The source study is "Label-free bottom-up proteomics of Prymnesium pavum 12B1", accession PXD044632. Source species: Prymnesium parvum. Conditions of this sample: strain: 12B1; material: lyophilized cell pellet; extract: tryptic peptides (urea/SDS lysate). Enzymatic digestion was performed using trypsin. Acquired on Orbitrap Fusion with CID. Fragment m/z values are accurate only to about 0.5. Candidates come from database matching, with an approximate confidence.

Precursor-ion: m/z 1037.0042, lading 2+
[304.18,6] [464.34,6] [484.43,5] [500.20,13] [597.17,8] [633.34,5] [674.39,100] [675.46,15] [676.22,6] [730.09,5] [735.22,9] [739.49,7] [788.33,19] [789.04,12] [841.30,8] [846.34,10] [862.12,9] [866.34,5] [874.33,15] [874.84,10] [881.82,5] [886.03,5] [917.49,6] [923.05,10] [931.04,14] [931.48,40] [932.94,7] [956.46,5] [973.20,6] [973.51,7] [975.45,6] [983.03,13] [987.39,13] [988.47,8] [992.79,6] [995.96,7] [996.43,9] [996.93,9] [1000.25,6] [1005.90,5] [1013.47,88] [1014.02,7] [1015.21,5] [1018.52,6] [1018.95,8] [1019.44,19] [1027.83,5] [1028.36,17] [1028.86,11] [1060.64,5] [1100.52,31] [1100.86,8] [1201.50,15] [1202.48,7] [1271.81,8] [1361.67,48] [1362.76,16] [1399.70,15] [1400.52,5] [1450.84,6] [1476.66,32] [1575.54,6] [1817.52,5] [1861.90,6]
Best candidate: VIIGDVDC(cam)TSPGGKPLC(cam)ER (near certain, 99%)
Modifications: carbamidomethylation on C8 and carbamidomethylation on C17; Formula: C86H145N25O30S2; Monoisotopic mass: 2072.0031 Da; Precursor mass error: -4.4 ppm; Matched intensity: 60%; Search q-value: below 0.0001; Protein match: Thioredoxin domain-containing protein (AB1Y20_015108, A0AB34JWW3); Residues: 70-88; Protein's organism: Prymnesium parvum
Annotated peaks:
[304.18,6] [y2] [464.34,6] [y3] [484.43,5] [unknown] [500.20,13] [unknown] [597.17,8] [b6] [633.34,5] [unknown] [674.39,100] [y5] [675.46,15] [y5 M+1] [676.22,6] [unknown] [730.09,5] [unknown] [735.22,9] [unknown] [739.49,7] [unknown] [788.33,19] [y14^2] [789.04,12] [unknown] [841.30,8] [unknown] [846.34,10] [y15^2] [862.12,9] [unknown] [866.34,5] [unknown] [874.33,15] [y16^2] [874.84,10] [unknown] [881.82,5] [unknown] [886.03,5] [unknown] [917.49,6] [unknown] [923.05,10] [unknown] [931.04,14] [y17^2] [931.48,40] [unknown] [932.94,7] [unknown] [956.46,5] [b9-NH3] [973.20,6] [unknown] [973.51,7] [b9] [975.45,6] [unknown] [983.03,13] [unknown] [987.39,13] [y18^2] [988.47,8] [unknown] [992.79,6] [unknown] [995.96,7] [unknown] [996.43,9] [y9-NH3] [996.93,9] [unknown] [1000.25,6] [unknown] [1005.90,5] [unknown] [1013.47,88] [y9] [1014.02,7] [unknown] [1015.21,5] [unknown] [1018.52,6] [unknown] [1018.95,8] [unknown] [1019.44,19] [unknown] [1027.83,5] [unknown] [1028.36,17] [unknown] [1028.86,11] [precursor-NH3^2] [1060.64,5] [b10] [1100.52,31] [y10] [1100.86,8] [unknown] [1201.50,15] [y11] [1202.48,7] [y11 M+1] [1271.81,8] [unknown] [1361.67,48] [y12] [1362.76,16] [y12 M+1] [1399.70,15] [b14] [1400.52,5] [b14 M+1] [1450.84,6] [unknown] [1476.66,32] [y13] [1575.54,6] [unknown] [1817.52,5] [unknown] [1861.90,6] [unknown]